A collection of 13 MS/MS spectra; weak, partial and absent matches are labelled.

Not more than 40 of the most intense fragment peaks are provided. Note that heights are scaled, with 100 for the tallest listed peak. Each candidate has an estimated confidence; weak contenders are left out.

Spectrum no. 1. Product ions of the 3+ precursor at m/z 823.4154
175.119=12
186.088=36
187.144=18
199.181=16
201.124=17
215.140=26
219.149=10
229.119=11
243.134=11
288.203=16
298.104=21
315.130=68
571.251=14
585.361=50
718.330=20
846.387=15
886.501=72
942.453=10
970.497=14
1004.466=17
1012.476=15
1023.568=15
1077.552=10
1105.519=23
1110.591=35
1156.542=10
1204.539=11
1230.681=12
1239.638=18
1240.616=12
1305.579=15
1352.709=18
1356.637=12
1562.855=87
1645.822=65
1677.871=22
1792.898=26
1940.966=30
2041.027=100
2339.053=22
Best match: ANEITFDDPLLESHPLTSAEIR
Est. probability: 99%
What each peak is: y1 = 175.119; b2 = 186.088; internal IT-CO = 187.144; internal IT = 215.140; internal EI = 243.134; y2 = 288.203; b3-NH3 = 298.104; b3 = 315.130; y8 = 886.501; y17++ = 970.497; y9 = 1023.568; y19++ = 1077.552; y10 = 1110.591; y11 = 1239.638; y12 = 1352.709; y14 = 1562.855; y15 = 1677.871; b16 = 1792.898; y18 = 2041.027

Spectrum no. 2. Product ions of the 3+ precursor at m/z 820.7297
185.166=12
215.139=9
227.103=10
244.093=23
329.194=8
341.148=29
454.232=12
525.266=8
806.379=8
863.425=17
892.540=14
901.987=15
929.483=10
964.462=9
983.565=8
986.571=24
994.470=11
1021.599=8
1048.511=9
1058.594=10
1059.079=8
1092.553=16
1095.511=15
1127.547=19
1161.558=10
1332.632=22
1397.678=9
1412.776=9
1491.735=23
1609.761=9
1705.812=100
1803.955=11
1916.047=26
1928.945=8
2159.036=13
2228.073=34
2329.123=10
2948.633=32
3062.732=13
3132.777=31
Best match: MTATEALNHPWLTMGSEQLSSR
Est. probability: 90%
What each peak is: y14-NH3++ = 806.379; y8 = 863.425; y9 = 994.470; y10 = 1095.511; y13 = 1491.735; y20 = 2228.073; y21 = 2329.123

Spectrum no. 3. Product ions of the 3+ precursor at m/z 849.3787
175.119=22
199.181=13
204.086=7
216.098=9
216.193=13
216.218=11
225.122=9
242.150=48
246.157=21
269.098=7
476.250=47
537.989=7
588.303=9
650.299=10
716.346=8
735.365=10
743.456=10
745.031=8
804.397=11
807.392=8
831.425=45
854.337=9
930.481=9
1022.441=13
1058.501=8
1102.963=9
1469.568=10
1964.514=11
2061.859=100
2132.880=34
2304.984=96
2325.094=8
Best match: LQTAAPASVHTGSGDVEC[+57.0215]DAC[+57.0215]TGNK
Est. probability: 90%
What each peak is: b2-NH3 = 225.122; b2 = 242.150; y6 = 650.299; y16++ = 854.337; y20-H2O++ = 1022.441; y14 = 1469.568; y20 = 2061.859; y21 = 2132.880; y23 = 2304.984

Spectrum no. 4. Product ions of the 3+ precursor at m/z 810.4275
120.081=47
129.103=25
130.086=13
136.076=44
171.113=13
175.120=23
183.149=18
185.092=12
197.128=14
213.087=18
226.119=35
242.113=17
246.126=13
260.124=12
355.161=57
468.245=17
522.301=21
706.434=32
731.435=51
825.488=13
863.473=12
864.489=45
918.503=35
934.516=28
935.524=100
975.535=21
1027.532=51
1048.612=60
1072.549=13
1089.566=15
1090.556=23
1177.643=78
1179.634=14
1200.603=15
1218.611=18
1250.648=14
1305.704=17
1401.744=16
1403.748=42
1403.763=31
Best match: VAPDITISSNTIQNGPDAIALYR
Est. probability: 90%
What each peak is: imm Y = 136.076; b2 = 171.113; y1 = 175.120; internal PDAIA = 468.245; y4 = 522.301; y6 = 706.434; y8 = 918.503; y9 = 975.535; y10-NH3 = 1072.549; y10 = 1089.566; y11-NH3 = 1200.603

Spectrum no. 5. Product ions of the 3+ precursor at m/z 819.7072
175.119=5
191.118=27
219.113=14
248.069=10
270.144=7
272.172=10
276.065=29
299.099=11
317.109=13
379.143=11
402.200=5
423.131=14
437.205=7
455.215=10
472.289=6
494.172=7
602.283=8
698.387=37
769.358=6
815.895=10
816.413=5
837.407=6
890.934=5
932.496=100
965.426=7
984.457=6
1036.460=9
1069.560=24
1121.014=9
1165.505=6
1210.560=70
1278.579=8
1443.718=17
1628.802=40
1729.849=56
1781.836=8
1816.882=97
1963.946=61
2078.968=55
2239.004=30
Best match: AFC[+57.0215]DFSTGQTC[+57.0215]IHPHPESIPR
Est. probability: 99%
What each peak is: y1 = 175.119; a2 = 191.118; b2 = 219.113; internal C[+57.0215]D-CO = 248.069; y2 = 272.172; internal C[+57.0215]D = 276.065; b3 = 379.143; internal FC[+57.0215]D = 423.131; y4 = 472.289; b4 = 494.172; y6 = 698.387; y8 = 932.496; y9 = 1069.560; y12 = 1443.718; y14 = 1628.802; y15 = 1729.849; y16 = 1816.882; y17 = 1963.946; y18 = 2078.968; y19 = 2239.004

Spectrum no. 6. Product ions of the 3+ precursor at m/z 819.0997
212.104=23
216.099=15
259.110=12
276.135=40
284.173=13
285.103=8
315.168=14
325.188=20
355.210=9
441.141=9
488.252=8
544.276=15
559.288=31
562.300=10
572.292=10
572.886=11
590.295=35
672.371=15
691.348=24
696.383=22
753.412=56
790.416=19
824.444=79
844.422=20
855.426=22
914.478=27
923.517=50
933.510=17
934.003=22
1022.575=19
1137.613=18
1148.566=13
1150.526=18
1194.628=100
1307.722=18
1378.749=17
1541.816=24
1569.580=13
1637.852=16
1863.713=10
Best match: FQTNVPNIYAIGDVVAGPMLAHK
Est. probability: 99%
What each peak is: internal PN = 212.104; internal TN = 216.099; b2-NH3 = 259.110; b2 = 276.135; y2 = 284.173; internal TNV = 315.168; internal PNI = 325.188; y3 = 355.210; internal PNIY = 488.252; internal PNIYA = 559.288; a5 = 562.300; b5-H2O = 572.292; b5 = 590.295; internal PNIYAI = 672.371; y6 = 696.383; y7 = 753.412; y8 = 824.444; b8 = 914.478; y9 = 923.517; y18++ = 933.510; y18++ M+1 = 934.003; y10 = 1022.575; y11 = 1137.613; b10 = 1148.566; y12 = 1194.628; y13 = 1307.722; y14 = 1378.749; y15 = 1541.816; y16-NH3 = 1637.852

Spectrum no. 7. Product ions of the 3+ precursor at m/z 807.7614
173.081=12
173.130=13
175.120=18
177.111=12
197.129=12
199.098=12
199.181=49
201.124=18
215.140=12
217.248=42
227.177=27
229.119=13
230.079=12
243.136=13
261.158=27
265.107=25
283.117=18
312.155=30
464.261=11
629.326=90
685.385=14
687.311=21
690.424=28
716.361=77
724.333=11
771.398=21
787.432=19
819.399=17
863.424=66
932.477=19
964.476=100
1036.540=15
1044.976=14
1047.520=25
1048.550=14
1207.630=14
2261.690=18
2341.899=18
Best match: LLPVDFVNFLDAITFSPEAANK
Est. probability: 90%
What each peak is: internal PV = 197.129; a2 = 199.181; internal LD-CO = 201.124; internal IT = 215.140; b2 = 227.177; internal LD = 229.119; y2 = 261.158; internal PVD = 312.155; y6 = 629.326; b6 = 685.385; y7 = 716.361; y15++ = 819.399; y8 = 863.424; y9 = 964.476

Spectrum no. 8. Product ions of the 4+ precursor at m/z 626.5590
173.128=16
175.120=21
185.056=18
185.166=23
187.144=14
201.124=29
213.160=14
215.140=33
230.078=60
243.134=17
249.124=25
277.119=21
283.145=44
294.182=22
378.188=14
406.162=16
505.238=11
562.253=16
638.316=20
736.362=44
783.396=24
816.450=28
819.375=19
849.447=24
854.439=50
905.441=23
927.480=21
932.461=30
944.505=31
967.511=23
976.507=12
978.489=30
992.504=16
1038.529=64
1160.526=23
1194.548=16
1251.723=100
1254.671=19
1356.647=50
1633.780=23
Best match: DNINSLFHHC[+57.0215]VQALAEEHQIK
Est. probability: 60%
What each peak is: b2 = 230.078; y6 = 783.396; y7 = 854.439; y8 = 967.511

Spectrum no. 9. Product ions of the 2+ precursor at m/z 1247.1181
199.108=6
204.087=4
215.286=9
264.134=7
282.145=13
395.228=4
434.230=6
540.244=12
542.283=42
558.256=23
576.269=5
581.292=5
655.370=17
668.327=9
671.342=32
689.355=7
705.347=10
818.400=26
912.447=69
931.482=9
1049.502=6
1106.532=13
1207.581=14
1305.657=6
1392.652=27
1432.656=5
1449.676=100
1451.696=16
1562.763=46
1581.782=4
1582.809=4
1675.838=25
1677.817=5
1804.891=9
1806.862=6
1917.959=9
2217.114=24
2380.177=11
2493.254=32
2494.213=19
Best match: [+42.0106]-AYPTTLELIGGQTGHPFSFTGEK
Est. probability: 99%
What each peak is: internal PT = 199.108; y4 = 434.230; internal PTTLE = 542.283; b5-H2O = 558.256; b5 = 576.269; y5 = 581.292; internal PTTLEL = 655.370; y6 = 668.327; b6-H2O = 671.342; b6 = 689.355; b7 = 818.400; y8 = 912.447; b8 = 931.482; y9 = 1049.502; y10 = 1106.532; y11 = 1207.581; y13 = 1392.652; y14-NH3 = 1432.656; y14 = 1449.676; y15 = 1562.763; b15 = 1581.782; y16 = 1675.838; y17 = 1804.891; y18 = 1917.959; y21 = 2217.114; y22 = 2380.177

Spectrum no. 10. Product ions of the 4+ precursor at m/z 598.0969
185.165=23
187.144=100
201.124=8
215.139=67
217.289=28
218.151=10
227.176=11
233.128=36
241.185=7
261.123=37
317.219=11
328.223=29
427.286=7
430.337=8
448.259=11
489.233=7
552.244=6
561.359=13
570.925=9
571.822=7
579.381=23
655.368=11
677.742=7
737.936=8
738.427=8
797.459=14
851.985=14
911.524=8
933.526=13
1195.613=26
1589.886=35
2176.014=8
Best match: TLLVPYLDSLVQHLHVIMVAK
Est. probability: 99%
What each peak is: a2 = 187.144; y2-NH3 = 201.124; b2 = 215.139; y2 = 218.151; internal LL = 227.176; internal PY-CO = 233.128; internal PY = 261.123; y3 = 317.219; b3 = 328.223; b4 = 427.286; y4 = 448.259; internal PYLD = 489.233; y13++ = 737.936; y15++ = 851.985; y16++ = 933.526; y14 = 1589.886

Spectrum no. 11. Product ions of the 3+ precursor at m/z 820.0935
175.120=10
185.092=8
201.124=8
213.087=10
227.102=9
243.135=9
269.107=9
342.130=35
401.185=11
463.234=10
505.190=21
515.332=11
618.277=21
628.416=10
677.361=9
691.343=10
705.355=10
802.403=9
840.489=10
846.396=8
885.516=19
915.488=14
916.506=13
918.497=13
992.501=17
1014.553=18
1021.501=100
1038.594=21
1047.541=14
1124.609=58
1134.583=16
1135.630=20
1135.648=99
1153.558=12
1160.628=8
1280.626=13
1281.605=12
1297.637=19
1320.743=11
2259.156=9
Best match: QALESERNELQIELQTLMQGK
Est. probability: 90%
What each peak is: y4 = 463.234; y6 = 677.361; y8 = 918.497; y9 = 1047.541; b10-NH3 = 1153.558; y10 = 1160.628; b11-H2O = 1280.626; b11-NH3 = 1281.605; y19 = 2259.156

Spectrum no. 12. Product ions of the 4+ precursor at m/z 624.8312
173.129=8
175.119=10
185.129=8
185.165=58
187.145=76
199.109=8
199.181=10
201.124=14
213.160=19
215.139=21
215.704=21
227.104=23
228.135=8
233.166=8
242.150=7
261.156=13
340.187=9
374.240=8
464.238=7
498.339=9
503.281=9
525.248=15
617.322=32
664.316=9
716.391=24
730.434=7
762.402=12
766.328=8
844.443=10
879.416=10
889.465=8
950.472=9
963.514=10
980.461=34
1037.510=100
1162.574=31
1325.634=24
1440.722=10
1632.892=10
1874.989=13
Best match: TIPEINESLEHLYLQVNEINK
Est. probability: 90%
What each peak is: a2 = 187.145; b2 = 215.139; y2 = 261.156; internal IPE = 340.187; y3 = 374.240; y4 = 503.281; y5 = 617.322; y6 = 716.391; y7 = 844.443

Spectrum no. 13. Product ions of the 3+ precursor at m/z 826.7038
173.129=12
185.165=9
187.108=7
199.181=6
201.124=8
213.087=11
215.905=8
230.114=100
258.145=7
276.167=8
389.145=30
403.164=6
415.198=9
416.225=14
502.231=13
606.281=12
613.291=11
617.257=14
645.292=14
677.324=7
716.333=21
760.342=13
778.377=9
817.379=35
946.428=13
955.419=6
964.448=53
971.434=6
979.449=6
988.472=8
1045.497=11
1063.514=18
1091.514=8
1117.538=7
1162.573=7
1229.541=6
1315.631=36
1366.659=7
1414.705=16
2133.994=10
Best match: DVMGVFSDAGLMFESNTAGGTDTR
Est. probability: 90%
What each peak is: a2 = 187.108; y2 = 276.167; b4 = 403.164; b5 = 502.231; y6 = 606.281; y7 = 677.324; y8 = 778.377; y10 = 979.449

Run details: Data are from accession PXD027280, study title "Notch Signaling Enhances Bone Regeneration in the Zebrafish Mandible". Sample species: Danio rerio. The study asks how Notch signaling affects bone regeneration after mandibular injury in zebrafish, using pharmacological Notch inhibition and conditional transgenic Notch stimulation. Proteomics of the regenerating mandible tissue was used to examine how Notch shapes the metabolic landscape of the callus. Digestion enzyme: trypsin. These spectra were measured on Q Exactive HF. These are deconvoluted peaks, so an ion of higher charge, the precursor included, can appear at its 1+ m/z.